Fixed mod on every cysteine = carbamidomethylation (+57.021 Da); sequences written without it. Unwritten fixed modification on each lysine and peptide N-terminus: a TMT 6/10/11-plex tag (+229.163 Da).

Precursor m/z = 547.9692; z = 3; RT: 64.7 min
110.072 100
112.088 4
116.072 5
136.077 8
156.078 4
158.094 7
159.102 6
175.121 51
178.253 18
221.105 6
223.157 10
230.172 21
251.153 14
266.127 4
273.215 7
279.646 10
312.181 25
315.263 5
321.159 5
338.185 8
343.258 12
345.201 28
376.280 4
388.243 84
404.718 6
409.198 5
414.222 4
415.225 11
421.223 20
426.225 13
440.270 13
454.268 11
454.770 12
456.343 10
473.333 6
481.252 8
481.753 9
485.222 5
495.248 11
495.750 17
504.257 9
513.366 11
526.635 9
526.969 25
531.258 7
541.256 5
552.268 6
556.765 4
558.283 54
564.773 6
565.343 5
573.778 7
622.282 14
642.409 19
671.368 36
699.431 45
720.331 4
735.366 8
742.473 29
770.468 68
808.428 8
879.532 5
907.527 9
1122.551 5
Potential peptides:
* LLGEGAHLHM(+15.99)YR 98%
Modifications: oxidation on M10; Error: +12.0 ppm; Intensity explained: 60%; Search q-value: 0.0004; Source protein: Cof-like hydrolase (Dhaf_4730, B8FYX3); Location: 97-108; Protein's organism: Desulfitobacterium hafniense; Residues whose order the peaks leave open: none
Peak labels: immonium H (110.072), immonium R-NH3 (112.088), immonium Y (136.077), y1-NH3 (158.094), y1 (175.121), intact tag (230.172), GAH internal (266.127), a1 (315.263), y2-NH3 (321.159), y2 (338.185), b1 (343.258), y3-CH4SO (421.223), b7++ (454.268), b7++ isotope (454.770), b2 (456.343), y3 (485.222), b3 (513.366), precursor-CH4SO+++ (526.635), y4-CH4SO (558.283), y4 (622.282), b4 (642.409), y5-CH4SO (671.368), b5 (699.431), y5 (735.366), a6 (742.473), b6 (770.468), y6-CH4SO (808.428), a7 (879.532), b7 (907.527), y10-CH4SO (1122.551)

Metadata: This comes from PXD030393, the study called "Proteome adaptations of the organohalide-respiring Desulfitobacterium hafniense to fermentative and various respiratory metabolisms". The material is from Desulfitobacterium hafniense DCB-2. The sample: strain: DCB-2; material: cells; extract: OFF-Gel peptide fraction; fraction: 10. The proteins were cleaved with trypsin. Fragmentation by HCD; spectra measured on Orbitrap Fusion Lumos.